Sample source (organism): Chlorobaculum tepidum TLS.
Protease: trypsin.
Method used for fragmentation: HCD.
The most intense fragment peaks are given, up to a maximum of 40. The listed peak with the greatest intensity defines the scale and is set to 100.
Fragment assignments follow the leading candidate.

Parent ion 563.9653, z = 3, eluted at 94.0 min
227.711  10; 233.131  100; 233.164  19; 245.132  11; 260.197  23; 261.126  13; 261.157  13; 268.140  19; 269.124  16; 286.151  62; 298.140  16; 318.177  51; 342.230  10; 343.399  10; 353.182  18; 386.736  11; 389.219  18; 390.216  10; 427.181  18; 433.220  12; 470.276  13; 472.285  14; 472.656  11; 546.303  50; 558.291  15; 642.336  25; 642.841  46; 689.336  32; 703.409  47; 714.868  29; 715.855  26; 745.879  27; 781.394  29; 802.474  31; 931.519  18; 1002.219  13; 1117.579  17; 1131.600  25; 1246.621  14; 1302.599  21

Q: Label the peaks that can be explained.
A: y2+ (260.197), y6++ (386.736), y9+ (1117.579), y10+ (1246.621), y11++ (689.336), y12++ (745.879), y13++ (781.394), b12++ (715.855), b6-H2O+ (642.336), parent-NH3+++ (558.291)

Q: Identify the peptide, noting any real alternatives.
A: KALMESEELRNELK
Est. probability: 0.99

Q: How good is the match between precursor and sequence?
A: m/z (calc) = 563.9662; error = -1.6 ppm.

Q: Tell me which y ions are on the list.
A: y2, y6, y9, y10, y11, y12 and y13.